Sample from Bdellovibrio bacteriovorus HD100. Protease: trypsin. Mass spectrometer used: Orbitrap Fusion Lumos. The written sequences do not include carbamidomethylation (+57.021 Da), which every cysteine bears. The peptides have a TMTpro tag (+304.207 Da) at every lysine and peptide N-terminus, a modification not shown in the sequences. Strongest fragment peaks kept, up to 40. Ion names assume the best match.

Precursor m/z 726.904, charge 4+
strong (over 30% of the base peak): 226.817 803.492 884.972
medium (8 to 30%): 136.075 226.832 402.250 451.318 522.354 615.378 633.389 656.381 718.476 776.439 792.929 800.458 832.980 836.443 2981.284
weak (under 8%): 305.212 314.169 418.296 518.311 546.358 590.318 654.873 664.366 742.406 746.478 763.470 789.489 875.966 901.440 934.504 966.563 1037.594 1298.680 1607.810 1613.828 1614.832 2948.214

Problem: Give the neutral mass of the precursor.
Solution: 2903.587 Da, found by subtracting 1.00728 from the m/z and multiplying the difference by 4.

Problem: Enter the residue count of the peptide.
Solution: 21 residues in total.

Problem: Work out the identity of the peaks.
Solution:
- y6^2, 518.311
- y8^2 +IY, 656.381
- y10^2 +GD, 742.406
- y11^2 +T, 792.929
- y12^2 +S, 836.443
- y13^2 +P, 884.972
- y13^3, 590.318
- y14^2 +V, 934.504
- b1 +L, 418.296
- b2 +Q, 546.358
- b3 +S, 633.389
- b4 +L, 746.478
- b5 +G, 803.492
- b6 +Y, 966.563
- b7 +A, 1037.594
- y13-H2O^2, 875.966
- b3-H2O, 615.378
- a4, 718.476
- internal AEL, 314.169
- Y immonium, 136.075
- whole tag, 305.212

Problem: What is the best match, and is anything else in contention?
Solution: {"LQSLGYAVPSTGDIYDAELKR": 0.99}

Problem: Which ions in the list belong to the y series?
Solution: y6, y8, y10, y11, y12, y13 and y14.

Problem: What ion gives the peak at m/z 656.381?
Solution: The ion y8^2 accounts for m/z 656.381: the last 8 residues (IYDAELKR), charge 2+.

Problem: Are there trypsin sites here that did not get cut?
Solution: Missed sites: 1, after K20.